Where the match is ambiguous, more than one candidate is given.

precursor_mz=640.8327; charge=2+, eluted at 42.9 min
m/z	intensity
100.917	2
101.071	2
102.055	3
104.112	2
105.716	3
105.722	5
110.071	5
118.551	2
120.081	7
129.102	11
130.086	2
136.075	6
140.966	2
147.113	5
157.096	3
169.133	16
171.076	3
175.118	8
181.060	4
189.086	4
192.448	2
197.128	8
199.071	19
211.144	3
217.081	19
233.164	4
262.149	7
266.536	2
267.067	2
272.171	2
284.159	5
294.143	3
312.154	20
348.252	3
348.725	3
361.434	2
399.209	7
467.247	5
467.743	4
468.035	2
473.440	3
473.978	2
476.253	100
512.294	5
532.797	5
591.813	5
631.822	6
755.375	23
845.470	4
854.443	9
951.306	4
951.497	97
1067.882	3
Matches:
1. ESIPVDQLHSR [secure]
Modifications: none; Chemical formula: C54H89N17O19; Precursor error: -0.9 ppm; Bond coverage: 8 of 10; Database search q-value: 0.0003
Peak annotations:
- Q immonium, 101.071
- a1, 102.055
- H immonium, 110.071
- internal PV-28, 169.133
- y1, 175.118
- a2, 189.086
- internal PV, 197.128
- b2-18, 199.071
- internal IP, 211.144
- b2, 217.081
- y2, 262.149
- b3-18, 312.154
- y3, 399.209
- y8-18^2, 467.247
- y8-17^2, 467.743
- y8^2, 476.253
- y4, 512.294
- y9^2, 532.797
- prec-18^2, 631.822
- y6, 755.375
- y7, 854.443
- y8, 951.497

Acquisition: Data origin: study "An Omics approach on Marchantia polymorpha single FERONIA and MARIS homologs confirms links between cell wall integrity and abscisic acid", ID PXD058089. Species: Marchantia polymorpha. Sample conditions: run type: fraction series; material: thallus with rhizoids; pooled conditions: Tak-1, Tak-2, Mpfer-1, Mpmri-1; extract: strong cation exchange fractionation; fraction: SCX fraction 7. Peptides were produced with trypsin as the protease. Recorded with HCD fragmentation (instrument: Q Exactive Plus).